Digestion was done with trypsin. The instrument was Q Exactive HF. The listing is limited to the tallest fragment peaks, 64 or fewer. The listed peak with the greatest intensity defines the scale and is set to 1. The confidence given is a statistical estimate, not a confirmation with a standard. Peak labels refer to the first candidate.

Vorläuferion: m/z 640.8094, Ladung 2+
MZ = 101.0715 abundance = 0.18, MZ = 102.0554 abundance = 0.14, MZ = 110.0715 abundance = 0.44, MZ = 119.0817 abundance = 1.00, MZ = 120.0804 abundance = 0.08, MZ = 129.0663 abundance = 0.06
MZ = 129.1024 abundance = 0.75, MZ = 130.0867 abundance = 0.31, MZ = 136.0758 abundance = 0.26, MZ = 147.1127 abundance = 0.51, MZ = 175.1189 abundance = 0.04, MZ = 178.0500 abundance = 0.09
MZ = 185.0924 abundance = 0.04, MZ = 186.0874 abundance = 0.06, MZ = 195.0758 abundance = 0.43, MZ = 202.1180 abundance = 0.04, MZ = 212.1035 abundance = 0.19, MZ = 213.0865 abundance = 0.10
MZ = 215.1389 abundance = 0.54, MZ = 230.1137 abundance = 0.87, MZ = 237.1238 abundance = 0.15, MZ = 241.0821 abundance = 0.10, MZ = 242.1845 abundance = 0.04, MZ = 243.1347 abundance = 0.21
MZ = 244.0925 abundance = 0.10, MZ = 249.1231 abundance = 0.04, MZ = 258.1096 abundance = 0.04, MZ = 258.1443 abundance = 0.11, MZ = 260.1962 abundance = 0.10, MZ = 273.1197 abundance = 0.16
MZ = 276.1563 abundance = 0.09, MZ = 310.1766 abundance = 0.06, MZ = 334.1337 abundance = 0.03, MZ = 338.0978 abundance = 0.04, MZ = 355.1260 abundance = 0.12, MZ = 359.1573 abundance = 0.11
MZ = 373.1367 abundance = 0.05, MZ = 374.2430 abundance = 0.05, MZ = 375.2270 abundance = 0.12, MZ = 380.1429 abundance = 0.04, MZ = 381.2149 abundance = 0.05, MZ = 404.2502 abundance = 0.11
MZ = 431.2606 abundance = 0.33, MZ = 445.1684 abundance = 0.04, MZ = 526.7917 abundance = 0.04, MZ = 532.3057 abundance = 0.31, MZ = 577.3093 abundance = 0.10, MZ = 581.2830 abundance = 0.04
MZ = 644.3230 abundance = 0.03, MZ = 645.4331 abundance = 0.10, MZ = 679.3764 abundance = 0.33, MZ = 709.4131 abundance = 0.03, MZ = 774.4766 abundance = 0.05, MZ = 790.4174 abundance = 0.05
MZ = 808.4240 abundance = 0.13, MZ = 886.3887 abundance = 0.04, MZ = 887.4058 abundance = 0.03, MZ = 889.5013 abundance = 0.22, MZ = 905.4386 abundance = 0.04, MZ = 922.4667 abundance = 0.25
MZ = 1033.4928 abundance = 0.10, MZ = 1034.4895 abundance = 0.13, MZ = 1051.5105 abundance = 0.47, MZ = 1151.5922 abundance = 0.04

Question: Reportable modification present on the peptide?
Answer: The answer is no.

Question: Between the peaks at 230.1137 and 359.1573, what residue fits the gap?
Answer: The difference is 129.0436, which corresponds to glutamate (E), residue mass 129.0426.

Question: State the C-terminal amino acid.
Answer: Lysine, written K.

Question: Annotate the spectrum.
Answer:
  147.11 y1 +K
  260.20 y2 +I
  374.24 y3 +N
  431.26 y4 +G
  532.31 y5 +T
  679.38 y6 +F
  808.42 y7 +E
  922.47 y8 +N
  1051.51 y9 +E
  230.11 b2 +TQ
  359.16 b3 +E
  129.10 y1-H2O
  130.09 y1-NH3
  242.18 y2-H2O
  258.14 y5-NH3^2
  790.42 y7-H2O
  905.44 y8-NH3
  1033.49 y9-H2O
  1034.49 y9-NH3
  581.28 y10-H2O^2
  212.10 b2-H2O
  213.09 b2-NH3
  202.12 a2
  244.09 int. EN
  249.12 int. FT
  258.11 int. QE
  273.12 int. TGN
  355.13 int. ENE-H2O
  373.14 int. ENE
  101.07 imm. Q
  102.06 imm. E
  120.08 imm. F

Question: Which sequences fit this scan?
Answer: TQENEFTGNIK
Confidence in the match: high, 99%
Probable second peptide in the scan: GATYDEIKSAVK (2+, m/z 641.34): b2 129.07, y4 404.25, y6 645.43, y7 774.48, y8 889.50